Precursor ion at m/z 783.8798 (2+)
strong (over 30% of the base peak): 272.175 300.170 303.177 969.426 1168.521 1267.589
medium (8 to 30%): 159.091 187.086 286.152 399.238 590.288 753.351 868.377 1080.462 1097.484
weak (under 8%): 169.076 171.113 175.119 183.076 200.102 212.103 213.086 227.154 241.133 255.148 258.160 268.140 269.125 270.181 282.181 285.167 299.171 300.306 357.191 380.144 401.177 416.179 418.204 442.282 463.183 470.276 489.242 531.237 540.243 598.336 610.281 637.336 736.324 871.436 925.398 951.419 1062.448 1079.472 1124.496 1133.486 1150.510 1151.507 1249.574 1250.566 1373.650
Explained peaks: 300.170 -> b2, 303.177 -> y2, 1168.521 -> y10, 272.175 -> a2, 1267.589 -> y11, 969.426 -> y8, 753.351 -> y6, 1097.484 -> y9, 399.238 -> b3, 868.377 -> y7, 1080.462 -> y9-NH3, 159.091 -> immonium W, 286.152 -> y2-NH3, 590.288 -> y5, 175.119 -> y1, 489.242 -> y4, 299.171 -> internal-VAQ, 1079.472 -> y9-H2O, 1151.507 -> y10-H2O isotope, 418.204 -> y3, 470.276 -> b4, 171.113 -> internal-VA, 1150.510 -> y10-H2O, 200.102 -> internal-AQ, 357.191 -> internal-WVA, 1250.566 -> y11-NH3, 1249.574 -> y11-H2O, 285.167 -> y2-H2O, 540.243 -> y9-H2O^2+, 951.419 -> y8-H2O, 416.179 -> internal-AQTD, 401.177 -> y3-NH3, 736.324 -> y6-NH3, 442.282 -> a4, 598.336 -> b5, 380.144 -> internal-TDY
Best match: LWVAQTDYTADQR
Confidence: very strong
Modified residues: none; Mass error: -1.5 ppm; Protein match: Isoleucine--tRNA ligase (ileS, Q5LNR7); Residues: 674-686; Species: Ruegeria pomeroyi; Measured neutral mass: 1565.745 Da

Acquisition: The study's record names Alteromonas macleodii and Ruegeria pomeroyi DSS-3. Experimental condition: strain: DSS-3; material: cells; medium: acetate. Digestion enzyme: trypsin. Measured on Orbitrap Fusion.